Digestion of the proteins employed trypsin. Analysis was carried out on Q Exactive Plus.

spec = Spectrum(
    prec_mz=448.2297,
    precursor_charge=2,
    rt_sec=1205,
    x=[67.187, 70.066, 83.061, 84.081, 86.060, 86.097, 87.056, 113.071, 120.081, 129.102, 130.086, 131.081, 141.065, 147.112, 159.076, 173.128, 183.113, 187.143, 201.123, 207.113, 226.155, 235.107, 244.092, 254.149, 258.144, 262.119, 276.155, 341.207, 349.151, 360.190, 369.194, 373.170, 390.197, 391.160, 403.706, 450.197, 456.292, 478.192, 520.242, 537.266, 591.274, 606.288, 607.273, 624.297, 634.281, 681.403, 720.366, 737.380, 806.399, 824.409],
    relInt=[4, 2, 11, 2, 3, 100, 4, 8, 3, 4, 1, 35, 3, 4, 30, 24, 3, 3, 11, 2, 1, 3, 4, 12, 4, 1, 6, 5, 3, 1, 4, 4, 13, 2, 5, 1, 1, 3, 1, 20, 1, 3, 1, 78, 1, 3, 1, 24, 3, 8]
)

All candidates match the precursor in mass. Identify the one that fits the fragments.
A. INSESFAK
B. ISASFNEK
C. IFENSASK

Candidate B.

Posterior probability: 99%
Assignments: 147.112 (y1), 276.155 (y2), 390.197 (y3), 537.266 (y4), 624.297 (y5), 201.123 (b2), 129.102 (y1-H2O), 130.086 (y1-NH3), 258.144 (y2-H2O), 373.170 (y3-NH3), 520.242 (y4-NH3), 606.288 (y5-H2O), 607.273 (y5-NH3), 183.113 (b2-H2O), 254.149 (b3-H2O), 173.128 (a2), 131.081 (int. SA-CO), 141.065 (int. SA-H2O), 159.076 (int. SA), 207.113 (int. SF-CO), 235.107 (int. SF), 244.092 (int. NE), 262.119 (int. FN), 349.151 (int. SFN), 391.160 (int. FNE), 478.192 (int. SFNE), 84.081 (immonium K-NH3), 86.097 (immonium L/I), 87.056 (immonium N), 120.081 (immonium F)